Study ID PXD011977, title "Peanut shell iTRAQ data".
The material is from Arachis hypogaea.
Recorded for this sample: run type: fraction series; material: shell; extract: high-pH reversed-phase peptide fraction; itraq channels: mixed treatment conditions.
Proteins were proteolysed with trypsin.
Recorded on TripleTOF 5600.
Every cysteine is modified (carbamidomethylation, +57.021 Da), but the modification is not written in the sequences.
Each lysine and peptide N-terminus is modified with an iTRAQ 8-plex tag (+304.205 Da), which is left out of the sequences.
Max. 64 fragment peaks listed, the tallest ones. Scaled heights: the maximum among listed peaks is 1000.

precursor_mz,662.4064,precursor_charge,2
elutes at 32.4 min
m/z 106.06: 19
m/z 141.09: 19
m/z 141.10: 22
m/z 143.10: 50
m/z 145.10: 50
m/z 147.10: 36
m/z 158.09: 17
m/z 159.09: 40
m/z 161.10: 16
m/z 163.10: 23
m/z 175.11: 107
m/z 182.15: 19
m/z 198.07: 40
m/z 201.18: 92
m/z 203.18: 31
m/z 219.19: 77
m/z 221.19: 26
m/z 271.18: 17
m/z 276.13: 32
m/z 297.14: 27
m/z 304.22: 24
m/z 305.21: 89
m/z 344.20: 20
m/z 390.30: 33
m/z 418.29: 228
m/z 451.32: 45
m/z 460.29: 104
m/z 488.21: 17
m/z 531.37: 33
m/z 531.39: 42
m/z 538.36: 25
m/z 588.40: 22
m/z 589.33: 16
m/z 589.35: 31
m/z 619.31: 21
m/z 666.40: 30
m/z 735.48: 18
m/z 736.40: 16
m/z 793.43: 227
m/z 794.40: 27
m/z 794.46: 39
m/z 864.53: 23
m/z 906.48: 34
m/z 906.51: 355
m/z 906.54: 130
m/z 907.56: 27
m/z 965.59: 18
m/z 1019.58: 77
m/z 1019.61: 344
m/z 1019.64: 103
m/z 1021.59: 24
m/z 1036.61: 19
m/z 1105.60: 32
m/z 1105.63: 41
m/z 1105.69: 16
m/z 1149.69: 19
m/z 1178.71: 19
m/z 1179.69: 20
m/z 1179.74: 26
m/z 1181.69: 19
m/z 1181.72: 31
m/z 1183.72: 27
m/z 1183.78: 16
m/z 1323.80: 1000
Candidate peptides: {"IIGFETAIR": "99%"}
PTMs: only the fixed ones | Monoisotopic mass: 1322.7865 Da | Mass error: +8.9 ppm | Share of listed intensity explained: 50% | Backbone bonds with an ion: 7 of 8 | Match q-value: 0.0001 | Neutral mass: 1322.798 Da | Order not fixed by the main ion series: T6-A7
Labelled peaks: 460.29 [y4]; 589.33 [y5]; 736.40 [y6]; 793.43 [y7]; 906.51 [y8]; 418.29 [b1]; 531.39 [b2]; 588.40 [b3]; 735.48 [b4]; 864.53 [b5]; 1036.61 [b7]; 1149.69 [b8]; 271.18 [y2-NH3]; 390.30 [a1]; 1323.80 [precursor]